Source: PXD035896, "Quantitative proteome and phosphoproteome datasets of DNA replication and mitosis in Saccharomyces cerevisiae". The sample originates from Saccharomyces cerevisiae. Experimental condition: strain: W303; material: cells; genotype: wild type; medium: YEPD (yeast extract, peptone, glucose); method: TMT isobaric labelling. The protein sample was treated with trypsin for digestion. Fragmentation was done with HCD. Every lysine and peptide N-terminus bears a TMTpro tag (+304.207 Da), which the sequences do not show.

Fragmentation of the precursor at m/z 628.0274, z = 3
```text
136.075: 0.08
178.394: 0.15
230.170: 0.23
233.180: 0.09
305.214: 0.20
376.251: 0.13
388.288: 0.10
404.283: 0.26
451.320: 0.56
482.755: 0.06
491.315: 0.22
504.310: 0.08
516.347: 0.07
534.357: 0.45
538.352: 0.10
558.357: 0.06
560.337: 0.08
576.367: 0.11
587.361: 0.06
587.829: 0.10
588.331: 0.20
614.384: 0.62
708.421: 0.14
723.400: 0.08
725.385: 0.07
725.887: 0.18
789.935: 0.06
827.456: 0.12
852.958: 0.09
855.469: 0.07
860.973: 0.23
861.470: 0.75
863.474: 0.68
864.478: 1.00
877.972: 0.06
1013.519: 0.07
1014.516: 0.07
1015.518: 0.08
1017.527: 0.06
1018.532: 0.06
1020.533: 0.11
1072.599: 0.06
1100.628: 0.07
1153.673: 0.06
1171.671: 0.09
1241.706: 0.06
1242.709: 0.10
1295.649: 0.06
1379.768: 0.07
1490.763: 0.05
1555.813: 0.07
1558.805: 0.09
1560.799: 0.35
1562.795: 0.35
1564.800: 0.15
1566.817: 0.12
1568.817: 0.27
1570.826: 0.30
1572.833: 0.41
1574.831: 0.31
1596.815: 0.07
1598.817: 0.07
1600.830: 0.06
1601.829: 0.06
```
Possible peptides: {"AQHAVILDQEK plus a sodium ion in place of a proton (+21.982 Da), site not determined": 0.25, "something unlisted": 0.75}
Measured neutral mass: 1881.060 Da
Ion assignments:
```text
136.075: 0.08 "n/a"
178.394: 0.15 "n/a"
230.170: 0.23 "n/a"
233.180: 0.09 "n/a"
305.214: 0.20 "tag ion"
376.251: 0.13 "b1"
388.288: 0.10 "n/a"
404.283: 0.26 "n/a"
451.320: 0.56 "y1"
482.755: 0.06 "n/a"
491.315: 0.22 "n/a"
504.310: 0.08 "b2"
516.347: 0.07 "n/a"
534.357: 0.45 "n/a"
538.352: 0.10 "n/a"
558.357: 0.06 "n/a"
560.337: 0.08 "n/a"
576.367: 0.11 "n/a"
587.361: 0.06 "n/a"
587.829: 0.10 "b8++"
588.331: 0.20 "n/a"
614.384: 0.62 "n/a"
708.421: 0.14 "y3"
723.400: 0.08 "n/a"
725.385: 0.07 "n/a"
725.887: 0.18 "n/a"
789.935: 0.06 "n/a"
827.456: 0.12 "n/a"
852.958: 0.09 "n/a"
855.469: 0.07 "n/a"
860.973: 0.23 "n/a"
861.470: 0.75 "n/a"
863.474: 0.68 "n/a"
864.478: 1.00 "n/a"
877.972: 0.06 "n/a"
1013.519: 0.07 "n/a"
1014.516: 0.07 "n/a"
1015.518: 0.08 "n/a"
1017.527: 0.06 "n/a"
1018.532: 0.06 "n/a"
1020.533: 0.11 "n/a"
1072.599: 0.06 "n/a"
1100.628: 0.07 "n/a"
1153.673: 0.06 "n/a"
1171.671: 0.09 "n/a"
1241.706: 0.06 "y8"
1242.709: 0.10 "n/a"
1295.649: 0.06 "n/a"
1379.768: 0.07 "n/a"
1490.763: 0.05 "n/a"
1555.813: 0.07 "n/a"
1558.805: 0.09 "n/a"
1560.799: 0.35 "n/a"
1562.795: 0.35 "n/a"
1564.800: 0.15 "n/a"
1566.817: 0.12 "n/a"
1568.817: 0.27 "n/a"
1570.826: 0.30 "n/a"
1572.833: 0.41 "n/a"
1574.831: 0.31 "n/a"
1596.815: 0.07 "n/a"
1598.817: 0.07 "n/a"
1600.830: 0.06 "n/a"
1601.829: 0.06 "n/a"
```